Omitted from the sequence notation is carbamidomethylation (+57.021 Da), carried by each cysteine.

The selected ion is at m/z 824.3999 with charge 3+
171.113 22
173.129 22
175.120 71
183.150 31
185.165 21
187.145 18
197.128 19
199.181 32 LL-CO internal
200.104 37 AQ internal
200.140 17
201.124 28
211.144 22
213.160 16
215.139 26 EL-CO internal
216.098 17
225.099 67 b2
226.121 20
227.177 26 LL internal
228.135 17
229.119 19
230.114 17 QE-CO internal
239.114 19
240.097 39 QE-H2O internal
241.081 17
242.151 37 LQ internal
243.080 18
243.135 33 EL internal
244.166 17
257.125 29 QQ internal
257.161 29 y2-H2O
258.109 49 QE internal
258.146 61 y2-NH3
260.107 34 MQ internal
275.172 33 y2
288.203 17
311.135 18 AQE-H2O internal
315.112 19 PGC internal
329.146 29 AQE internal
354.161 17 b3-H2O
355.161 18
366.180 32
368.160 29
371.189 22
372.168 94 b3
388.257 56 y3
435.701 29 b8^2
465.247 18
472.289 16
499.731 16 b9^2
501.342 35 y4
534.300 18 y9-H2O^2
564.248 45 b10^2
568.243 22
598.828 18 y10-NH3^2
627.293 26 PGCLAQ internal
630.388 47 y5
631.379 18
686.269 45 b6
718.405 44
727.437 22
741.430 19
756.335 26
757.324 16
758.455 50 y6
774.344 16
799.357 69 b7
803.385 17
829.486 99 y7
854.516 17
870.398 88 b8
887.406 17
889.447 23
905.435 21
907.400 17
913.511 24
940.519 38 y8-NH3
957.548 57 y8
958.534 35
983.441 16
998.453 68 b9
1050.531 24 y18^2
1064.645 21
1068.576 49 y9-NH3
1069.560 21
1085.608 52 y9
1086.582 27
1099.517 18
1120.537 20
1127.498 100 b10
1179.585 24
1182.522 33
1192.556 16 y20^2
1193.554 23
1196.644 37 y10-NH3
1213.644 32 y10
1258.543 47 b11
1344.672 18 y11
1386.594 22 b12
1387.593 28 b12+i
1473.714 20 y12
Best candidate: SHFPGCLAQEMQQQAQELLQK
Confidence in the match: secure, 99%
Other contenders: nothing close
Modified residues: only the fixed ones
Monoisotopic mass: 2470.1733 Da
Intensity explained: 63%
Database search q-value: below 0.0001
Organism: Homo sapiens
Observed mass: 2470.178 Da

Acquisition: In terms of species, the sample is from Homo sapiens. Conditions of this sample: time: 7 h; method: label-free. The proteins had been digested by trypsin. These are HCD spectra.